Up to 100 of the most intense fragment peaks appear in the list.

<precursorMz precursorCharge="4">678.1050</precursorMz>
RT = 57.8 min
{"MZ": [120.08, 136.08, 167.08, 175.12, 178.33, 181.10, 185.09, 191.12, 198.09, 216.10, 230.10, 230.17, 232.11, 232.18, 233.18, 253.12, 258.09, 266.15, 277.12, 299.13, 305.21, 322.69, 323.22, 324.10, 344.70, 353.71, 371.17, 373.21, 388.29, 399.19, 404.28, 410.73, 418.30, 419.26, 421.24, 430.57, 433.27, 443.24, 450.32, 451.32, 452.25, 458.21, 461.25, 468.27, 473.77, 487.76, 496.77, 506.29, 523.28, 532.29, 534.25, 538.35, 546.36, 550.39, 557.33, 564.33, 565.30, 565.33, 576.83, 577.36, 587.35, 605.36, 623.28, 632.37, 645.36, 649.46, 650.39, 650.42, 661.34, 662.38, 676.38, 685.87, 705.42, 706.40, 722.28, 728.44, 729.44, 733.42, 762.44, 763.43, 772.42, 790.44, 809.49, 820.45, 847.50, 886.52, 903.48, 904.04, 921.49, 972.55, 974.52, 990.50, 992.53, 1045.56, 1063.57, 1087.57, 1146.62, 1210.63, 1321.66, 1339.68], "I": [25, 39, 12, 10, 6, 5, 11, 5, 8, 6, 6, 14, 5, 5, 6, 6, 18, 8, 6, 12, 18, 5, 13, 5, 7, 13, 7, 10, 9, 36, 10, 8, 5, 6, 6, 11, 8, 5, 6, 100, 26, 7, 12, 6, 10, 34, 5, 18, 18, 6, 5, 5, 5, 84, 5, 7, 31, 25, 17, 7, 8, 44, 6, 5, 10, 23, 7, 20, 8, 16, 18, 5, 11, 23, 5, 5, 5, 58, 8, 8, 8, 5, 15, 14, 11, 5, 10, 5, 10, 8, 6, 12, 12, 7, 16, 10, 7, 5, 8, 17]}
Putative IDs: {"(tmtpro)-NSVTGGTAAFEPSVDYC(cam)VVK(tmtpro)": "99%"}
Mods: a TMTpro tag on the N-terminus, carbamidomethylation on C17 and a TMTpro tag on K20
Mass error: -2.5 ppm
Bonds covered: 17 of 19
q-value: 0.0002
Source protein: Multifunctional protein CAD (CAD, P27708)
Taxon: Homo sapiens
Precursor neutral mass: 2708.391 Da
Peak identities:
120.08: immonium F
136.08: immonium Y
167.08: int PS-18
185.09: int PS
198.09: int TGG-18
216.10: int TGG
277.12: int FE
305.21: tag ion
324.10: int YC(cam)
399.19: int PSVD
419.26: b1
451.32: y1
506.29: b2
550.39: y2
577.36: a3
587.35: b3-18
605.36: b3
649.46: y3
685.87: y9^2
706.40: b4
722.28: int PSVDYC(cam)
763.43: b5
809.49: y4
820.45: b6
903.48: b7-18
921.49: b7
972.55: y5
974.52: b8-18
992.53: b8
1045.56: b9-18
1063.57: b9
1087.57: y6
1210.63: b10
1321.66: b11-18
1339.68: b11

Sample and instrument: The sample is from Homo sapiens. Digestion was done with trypsin. Spectra were recorded on Orbitrap Fusion Lumos using HCD fragmentation.